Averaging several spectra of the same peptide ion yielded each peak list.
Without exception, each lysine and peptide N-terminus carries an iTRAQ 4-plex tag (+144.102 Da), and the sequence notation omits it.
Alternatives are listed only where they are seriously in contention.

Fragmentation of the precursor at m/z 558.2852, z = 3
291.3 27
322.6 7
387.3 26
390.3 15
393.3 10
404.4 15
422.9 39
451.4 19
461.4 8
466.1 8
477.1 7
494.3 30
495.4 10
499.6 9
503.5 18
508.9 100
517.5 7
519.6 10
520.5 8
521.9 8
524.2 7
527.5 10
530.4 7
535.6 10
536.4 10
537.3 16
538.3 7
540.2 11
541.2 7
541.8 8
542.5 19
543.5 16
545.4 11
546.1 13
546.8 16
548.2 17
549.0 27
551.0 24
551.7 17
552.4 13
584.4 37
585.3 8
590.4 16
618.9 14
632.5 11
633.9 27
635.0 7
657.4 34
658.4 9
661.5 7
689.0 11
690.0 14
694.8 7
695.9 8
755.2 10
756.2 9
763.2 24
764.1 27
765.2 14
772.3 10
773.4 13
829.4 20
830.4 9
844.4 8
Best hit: RLTEEAGDYTAFR (near certain)
Modifications: only the fixed ones | Matched intensity: 33% | Backbone bonds with an ion: 7 of 12 | Source protein: DEAD-box ATP-dependent RNA helicase 3, chloroplastic (RH3, Q8L7S8) | Organism: Arabidopsis thaliana
Interpreted peaks:
322.6: b4++
393.3: y3
422.9: b6++
494.3: y4
495.4: y4 13C
508.9: b8++
552.4: parent-H2O+++
590.4: b9++
657.4: y5
658.4: y5 13C
772.3: y6
773.4: b5
829.4: y7
830.4: y7 13C
844.4: b6

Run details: Sample species: Arabidopsis thaliana. Peptides were fragmented with CID. Fragment masses are of low resolution, good to about 0.5 m/z.